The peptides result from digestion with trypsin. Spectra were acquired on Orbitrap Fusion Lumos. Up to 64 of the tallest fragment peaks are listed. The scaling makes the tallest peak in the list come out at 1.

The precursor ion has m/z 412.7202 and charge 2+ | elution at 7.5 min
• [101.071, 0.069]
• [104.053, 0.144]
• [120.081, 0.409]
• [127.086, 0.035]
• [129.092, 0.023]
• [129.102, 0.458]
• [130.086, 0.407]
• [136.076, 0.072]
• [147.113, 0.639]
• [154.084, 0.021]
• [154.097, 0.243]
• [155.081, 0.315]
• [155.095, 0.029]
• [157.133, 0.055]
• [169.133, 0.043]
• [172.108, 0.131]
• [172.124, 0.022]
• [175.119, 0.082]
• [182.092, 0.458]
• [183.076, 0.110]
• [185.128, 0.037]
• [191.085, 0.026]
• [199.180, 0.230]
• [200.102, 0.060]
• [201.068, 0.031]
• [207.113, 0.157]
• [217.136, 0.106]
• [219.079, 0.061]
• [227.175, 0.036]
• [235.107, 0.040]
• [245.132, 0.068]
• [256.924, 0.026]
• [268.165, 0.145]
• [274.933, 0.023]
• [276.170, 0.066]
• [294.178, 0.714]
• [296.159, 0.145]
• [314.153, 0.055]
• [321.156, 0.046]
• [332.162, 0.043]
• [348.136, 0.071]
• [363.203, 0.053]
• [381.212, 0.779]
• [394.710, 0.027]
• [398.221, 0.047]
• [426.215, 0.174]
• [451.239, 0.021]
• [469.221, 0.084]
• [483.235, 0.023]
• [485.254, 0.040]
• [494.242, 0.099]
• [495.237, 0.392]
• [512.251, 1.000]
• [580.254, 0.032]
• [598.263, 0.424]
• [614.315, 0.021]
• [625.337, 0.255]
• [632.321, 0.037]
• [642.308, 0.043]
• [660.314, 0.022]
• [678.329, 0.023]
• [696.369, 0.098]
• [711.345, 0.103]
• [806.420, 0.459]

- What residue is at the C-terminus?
  K, lysine.

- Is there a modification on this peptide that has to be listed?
  No.

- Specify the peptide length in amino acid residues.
  Its length is 7 residues.

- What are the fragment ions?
  - 101.071: a1
- 104.053: M immonium
- 120.081: F immonium
- 129.102: y1-18
- 130.086: y1-17
- 147.113: y1
- 157.133: int. AI-28
- 172.108: a2
- 182.092: b2-18
- 183.076: b2-17
- 185.128: int. AI
- 191.085: int. MS-28
- 200.102: b2
- 201.068: int. MS-18
- 207.113: int. SF-28
- 217.136: int. IM-28
- 219.079: int. MS
- 235.107: int. SF
- 245.132: int. IM
- 276.170: y2-18
- 294.178: y2
- 296.159: b3-17
- 314.153: int. IMS-18
- 332.162: int. IMS
- 363.203: y3-18
- 381.212: y3
- 426.215: b4-18
- 494.242: y4-18
- 512.251: y4
- 625.337: y5
- 660.314: b6-18
- 678.329: b6
- 696.369: y6

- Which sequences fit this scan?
  1. QAIMSFK 0.99

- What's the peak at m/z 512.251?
  Identity of m/z 512.251: y4 - the last 4 residues (MSFK), charge 1+.

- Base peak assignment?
  The annotation at m/z 512.251 is y4, which stands for the last 4 residues (MSFK), charge 1+.

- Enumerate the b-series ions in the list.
  b2 and b6.